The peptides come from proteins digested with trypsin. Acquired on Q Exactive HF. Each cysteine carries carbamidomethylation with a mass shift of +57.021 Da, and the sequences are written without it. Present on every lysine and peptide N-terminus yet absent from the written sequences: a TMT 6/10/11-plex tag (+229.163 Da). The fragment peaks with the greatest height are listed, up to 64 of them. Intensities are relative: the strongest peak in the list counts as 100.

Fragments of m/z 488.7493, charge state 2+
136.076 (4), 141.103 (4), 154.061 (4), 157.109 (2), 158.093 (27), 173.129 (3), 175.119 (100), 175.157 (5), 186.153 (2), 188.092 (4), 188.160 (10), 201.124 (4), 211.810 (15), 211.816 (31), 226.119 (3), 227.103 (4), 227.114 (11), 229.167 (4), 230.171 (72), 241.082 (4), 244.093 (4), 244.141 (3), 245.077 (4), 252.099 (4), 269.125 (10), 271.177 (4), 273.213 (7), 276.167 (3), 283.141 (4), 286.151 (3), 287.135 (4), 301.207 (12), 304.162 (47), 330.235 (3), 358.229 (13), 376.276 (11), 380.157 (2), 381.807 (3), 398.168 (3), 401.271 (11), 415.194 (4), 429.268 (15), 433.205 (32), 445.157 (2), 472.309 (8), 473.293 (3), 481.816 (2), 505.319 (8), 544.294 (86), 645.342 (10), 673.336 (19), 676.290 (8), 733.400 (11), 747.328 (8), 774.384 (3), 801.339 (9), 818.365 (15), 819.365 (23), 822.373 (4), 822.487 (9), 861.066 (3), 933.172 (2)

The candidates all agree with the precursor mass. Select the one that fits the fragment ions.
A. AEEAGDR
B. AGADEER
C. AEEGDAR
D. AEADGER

Candidate B: AGADEER.

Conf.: near certain, 99%
Fragment matches:
m/z 175.12: y1
m/z 544.29: b4
m/z 230.17: tag ion
m/z 304.16: y2
m/z 433.21: y3
m/z 158.09: y1-NH3
m/z 673.34: b5
m/z 429.27: b3
m/z 358.23: b2
m/z 301.21: b1
m/z 401.27: a3
m/z 645.34: a5
m/z 676.29: y6
m/z 273.21: a1
m/z 287.14: y2-NH3
m/z 244.09: internal GAD
m/z 245.08: internal DE
m/z 415.19: y3-H2O
m/z 330.24: a2
m/z 286.15: y2-H2O
m/z 445.16: internal ADEE
m/z 157.11: y1-H2O